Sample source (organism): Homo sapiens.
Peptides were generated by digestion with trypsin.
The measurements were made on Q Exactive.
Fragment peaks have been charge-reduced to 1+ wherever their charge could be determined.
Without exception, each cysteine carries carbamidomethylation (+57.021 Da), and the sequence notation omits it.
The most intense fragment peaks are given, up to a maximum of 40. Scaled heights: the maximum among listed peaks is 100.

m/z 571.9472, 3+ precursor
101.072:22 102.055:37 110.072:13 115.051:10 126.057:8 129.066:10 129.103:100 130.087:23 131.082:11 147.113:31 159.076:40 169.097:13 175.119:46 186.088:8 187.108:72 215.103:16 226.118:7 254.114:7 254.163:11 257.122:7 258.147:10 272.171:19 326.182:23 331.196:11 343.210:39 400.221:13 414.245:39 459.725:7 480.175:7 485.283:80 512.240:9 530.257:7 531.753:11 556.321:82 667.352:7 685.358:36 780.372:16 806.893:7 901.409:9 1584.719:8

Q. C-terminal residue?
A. The residue is arginine (R).

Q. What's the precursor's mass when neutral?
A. First m/z − 1.00728, then × 3: 1712.820 Da.

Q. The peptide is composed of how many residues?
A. Residues: 17.

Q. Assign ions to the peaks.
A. y1 175.119, y3 343.210, y4 414.245, y5 485.283, y6 556.321, y7 685.358, y16++ 806.893, b2 159.076, b9 901.409, y3-NH3 326.182, y7-H2O 667.352, b5-NH3++ 257.122, a2 131.082, int GG 115.051, int AP 169.097, int GQ 186.088, Imm-Q 101.072, Imm-E 102.055

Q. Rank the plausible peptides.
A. TGSQRQEGGQEAAAPAR [99%]

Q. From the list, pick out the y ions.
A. y1, y3, y4, y5, y6, y7 and y16.

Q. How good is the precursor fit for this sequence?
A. Calculation gives m/z 571.9470, hence an error of +0.4 ppm.

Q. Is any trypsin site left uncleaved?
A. Total missed: 1 (after R5).